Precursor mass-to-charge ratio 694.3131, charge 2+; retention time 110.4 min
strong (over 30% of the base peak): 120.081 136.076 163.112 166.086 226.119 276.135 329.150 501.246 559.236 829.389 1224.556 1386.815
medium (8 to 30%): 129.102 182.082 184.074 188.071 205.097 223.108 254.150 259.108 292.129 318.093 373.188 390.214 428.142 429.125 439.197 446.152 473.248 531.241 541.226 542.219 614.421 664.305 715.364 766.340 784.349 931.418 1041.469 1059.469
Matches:
1. QSDDLPQFQYF [99%]
Modified residues: none
Molecular formula: C64H86N14O21
Mass error: +1.8 ppm
Bond coverage: 6 of 10
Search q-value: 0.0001
From protein: Stonin-1 (STON1, Q9Y6Q2)
Measured neutral mass: 1386.612 Da
Stretches of unproven order: Q1-D4, P6-Q7
Fragment ions: 120.08 is imm(F), 136.08 is imm(Y), 166.09 is y1, 226.12 is int(PQ), 276.14 is int(QF), 292.13 is int(QY), 318.09 is int(SDD), 329.15 is y2, 373.19 is int(PQF), 428.14 is b4-H2O, 429.13 is b4-NH3, 439.20 is y3-H2O, 446.15 is b4, 501.25 is int(PQFQ), 531.24 is a5, 541.23 is b5-H2O, 559.24 is b5, 664.31 is int(PQFQY), 766.34 is b7-H2O, 784.35 is b7, 829.39 is y6, 931.42 is b8, 1041.47 is b9-H2O, 1059.47 is b9

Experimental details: Sample source (organism): Homo sapiens. Recorded for this sample: material: primary tumor tissue (colon); clinical group: colorectal adenocarcinoma; extract: HLA class I peptides (W6/32 immunoprecipitation). No protease was added before measurement. The instrument was Orbitrap Ascend.